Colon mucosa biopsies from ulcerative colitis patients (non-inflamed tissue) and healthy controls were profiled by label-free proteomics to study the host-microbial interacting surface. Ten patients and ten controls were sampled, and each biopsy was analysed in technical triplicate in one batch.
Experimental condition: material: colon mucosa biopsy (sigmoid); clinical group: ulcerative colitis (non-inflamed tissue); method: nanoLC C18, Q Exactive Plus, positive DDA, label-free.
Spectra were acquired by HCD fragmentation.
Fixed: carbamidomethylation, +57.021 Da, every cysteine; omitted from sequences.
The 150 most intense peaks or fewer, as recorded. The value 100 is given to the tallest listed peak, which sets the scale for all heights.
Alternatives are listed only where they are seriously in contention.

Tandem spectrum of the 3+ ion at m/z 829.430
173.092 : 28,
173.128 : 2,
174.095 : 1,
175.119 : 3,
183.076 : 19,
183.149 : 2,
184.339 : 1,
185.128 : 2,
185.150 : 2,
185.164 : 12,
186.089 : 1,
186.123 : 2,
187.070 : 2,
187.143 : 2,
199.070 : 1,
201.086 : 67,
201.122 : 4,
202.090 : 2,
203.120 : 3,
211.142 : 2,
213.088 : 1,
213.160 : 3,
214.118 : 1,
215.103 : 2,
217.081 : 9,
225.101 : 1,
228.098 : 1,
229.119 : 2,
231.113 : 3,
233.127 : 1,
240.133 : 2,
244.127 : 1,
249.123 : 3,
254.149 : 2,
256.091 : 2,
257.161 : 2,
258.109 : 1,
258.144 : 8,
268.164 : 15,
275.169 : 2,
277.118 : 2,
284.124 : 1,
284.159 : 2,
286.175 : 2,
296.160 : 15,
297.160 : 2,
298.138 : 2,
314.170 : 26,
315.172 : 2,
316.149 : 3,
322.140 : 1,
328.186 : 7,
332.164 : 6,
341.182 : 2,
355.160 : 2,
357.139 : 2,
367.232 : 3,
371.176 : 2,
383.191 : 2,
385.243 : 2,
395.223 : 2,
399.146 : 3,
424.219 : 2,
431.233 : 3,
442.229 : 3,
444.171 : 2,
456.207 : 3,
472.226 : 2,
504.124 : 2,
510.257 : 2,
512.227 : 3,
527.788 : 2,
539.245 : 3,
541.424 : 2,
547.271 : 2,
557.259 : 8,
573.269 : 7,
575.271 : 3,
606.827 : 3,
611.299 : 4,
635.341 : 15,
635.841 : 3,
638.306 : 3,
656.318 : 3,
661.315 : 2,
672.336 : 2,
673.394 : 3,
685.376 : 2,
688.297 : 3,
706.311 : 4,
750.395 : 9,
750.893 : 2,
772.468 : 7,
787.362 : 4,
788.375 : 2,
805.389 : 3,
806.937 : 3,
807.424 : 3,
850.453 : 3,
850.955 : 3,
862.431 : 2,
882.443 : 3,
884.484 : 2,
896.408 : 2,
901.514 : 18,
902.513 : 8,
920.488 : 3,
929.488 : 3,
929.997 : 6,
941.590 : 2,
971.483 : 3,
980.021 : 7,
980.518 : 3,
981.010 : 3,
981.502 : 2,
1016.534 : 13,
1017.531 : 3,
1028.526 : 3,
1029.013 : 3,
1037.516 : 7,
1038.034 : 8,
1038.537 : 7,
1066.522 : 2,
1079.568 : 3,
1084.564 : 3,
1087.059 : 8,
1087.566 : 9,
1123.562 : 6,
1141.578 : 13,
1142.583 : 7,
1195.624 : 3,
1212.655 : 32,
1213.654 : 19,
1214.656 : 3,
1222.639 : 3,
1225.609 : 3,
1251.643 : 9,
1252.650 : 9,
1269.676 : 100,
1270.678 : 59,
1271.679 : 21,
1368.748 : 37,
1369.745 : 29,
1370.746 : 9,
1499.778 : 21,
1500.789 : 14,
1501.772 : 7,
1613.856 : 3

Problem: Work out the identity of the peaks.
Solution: 275.169 [y2 +QK] | 673.394 [y5 +REL] | 772.468 [y6 +V] | 901.514 [y7 +E] | 1016.534 [y8 +D] | 1212.655 [y10 +PV] | 606.827 [y10(2+)] | 1269.676 [y11 +G] | 635.341 [y11(2+)] | 1368.748 [y12 +V] | 1499.778 [y13 +M] | 750.395 [y13(2+)] | 806.937 [y14(2+) +L] | 850.453 [y15(2+) +S] | 929.488 [y17(2+) +GT] | 1037.516 [y19(2+) +DT] | 1087.059 [y20(2+) +V] | 201.086 [b2 +EA] | 314.170 [b3 +I] | 257.161 [y2-H2O] | 258.144 [y2-NH3] | 884.484 [y7-NH3] | 1195.624 [y10-NH3] | 1252.650 [y11-NH3] | 920.488 [y17-H2O(2+)] | 1028.526 [y19-H2O(2+)] | 1029.013 [y19-NH3(2+)] | 183.076 [b2-H2O] | 296.160 [b3-H2O] | 510.257 [b5-H2O] | 611.299 [b6-H2O] | 173.092 [a2] | 286.175 [a3] | 173.128 [internal SL-CO] | 185.128 [internal AI] | 185.164 [internal IV-CO] | 199.070 [internal DT-H2O] | 201.122 [internal SL] | 203.120 [internal MV-CO] | 213.160 [internal IV] | 215.103 [internal VD] | 217.081 [internal DT] | 229.119 [internal EV] | 231.113 [internal MV] | 254.149 [internal VGP] | 298.138 [internal VDT-H2O] | 316.149 [internal VDT] | 328.186 [internal IVD] | 332.164 [internal SLM] | 431.233 [internal SLMV] | 174.095 [a2 M+1] | 202.090 [b2 M+1] | 297.160 [b3-H2O M+1] | 315.172 [b3 M+1] | 635.841 [y11(2+) M+1] | 750.893 [y13(2+) M+1] | 850.955 [y15(2+) M+1] | 902.513 [y7 M+1] | 929.997 [y17(2+) M+1] | 1017.531 [y8 M+1] | 1087.566 [y20(2+) M+1] | 1213.654 [y10 M+1] | 1214.656 [y10 M+2] | 1270.678 [y11 M+1] | 1271.679 [y11 M+2] | 1369.745 [y12 M+1] | 1370.746 [y12 M+2] | 1500.789 [y13 M+1]

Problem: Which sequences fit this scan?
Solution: {"EAIVDTGTSLMVGPVDEVRELQK": "high, 99%"}

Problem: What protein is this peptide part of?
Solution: Cathepsin D (CTSD, P07339), residues 291 to 313.

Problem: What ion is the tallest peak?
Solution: mz=1269.676; ion=y11; description=the last 11 residues (GPVDEVRELQK), charge 1+

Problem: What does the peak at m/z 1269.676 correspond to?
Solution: m/z 1269.676: y11, the last 11 residues (GPVDEVRELQK), charge 1+.

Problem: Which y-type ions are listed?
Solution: y2, y5, y6, y7, y8, y10, y11, y12, y13, y14, y15, y17, y19 and y20.